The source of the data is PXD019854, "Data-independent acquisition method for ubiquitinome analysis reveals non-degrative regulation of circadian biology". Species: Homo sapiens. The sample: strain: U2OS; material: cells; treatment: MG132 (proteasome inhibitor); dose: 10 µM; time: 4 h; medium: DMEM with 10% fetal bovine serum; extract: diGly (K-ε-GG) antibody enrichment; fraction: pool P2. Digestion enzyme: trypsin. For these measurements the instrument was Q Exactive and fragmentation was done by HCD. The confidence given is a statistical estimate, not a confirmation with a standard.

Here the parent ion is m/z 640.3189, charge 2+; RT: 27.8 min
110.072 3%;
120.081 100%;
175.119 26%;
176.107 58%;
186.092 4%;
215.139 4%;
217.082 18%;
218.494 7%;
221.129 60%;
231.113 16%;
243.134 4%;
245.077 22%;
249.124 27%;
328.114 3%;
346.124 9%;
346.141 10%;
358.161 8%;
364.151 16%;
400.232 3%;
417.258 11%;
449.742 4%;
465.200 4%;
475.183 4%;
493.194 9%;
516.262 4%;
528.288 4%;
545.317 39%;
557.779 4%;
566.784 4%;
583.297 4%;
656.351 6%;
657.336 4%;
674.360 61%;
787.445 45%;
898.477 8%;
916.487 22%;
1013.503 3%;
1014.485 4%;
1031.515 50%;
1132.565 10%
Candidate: FTDELEQK(gg)R
ID confidence: very strong, 99%
Modifications: a diglycine remnant of ubiquitin on K8; Monoisotopic mass: 1278.6204 Da; Matched intensity: 89%; Protein: tRNA selenocysteine 1-associated protein 1 (TRNAU1AP, Q9NX07); Protein positions: 144-152; Organism: Homo sapiens; Observed mass: 1278.623 Da; Order not fixed by the main ion series: none
Ion assignments: 120.081 is imm F, 674.360 is y(4), 221.129 is a(2), 1031.515 is y(7), 787.445 is y(5), 545.317 is y(3), 249.124 is b(2), 175.119 is y(1), 245.077 is DE internal, 916.487 is y(6), 217.082 is TD internal, 231.113 is b(2)-H2O, 364.151 is b(3), 417.258 is y(2), 346.141 is b(3)-H2O, 1132.565 is y(8), 346.124 is TDE internal, 493.194 is b(4), 358.161 is DEL internal, 898.477 is y(6)-H2O, 656.351 is y(4)-H2O, 1014.485 is y(7)-NH3, 528.288 is y(3)-NH3, 243.134 is EL internal, 516.262 is y(7)++, 475.183 is b(4)-H2O, 449.742 is y(6)-H2O++, 465.200 is a(4), 657.336 is y(4)-NH3, 215.139 is EL-CO internal, 566.784 is y(8)++, 557.779 is y(8)-H2O++, 400.232 is y(2)-NH3, 328.114 is TDE-H2O internal, 1013.503 is y(7)-H2O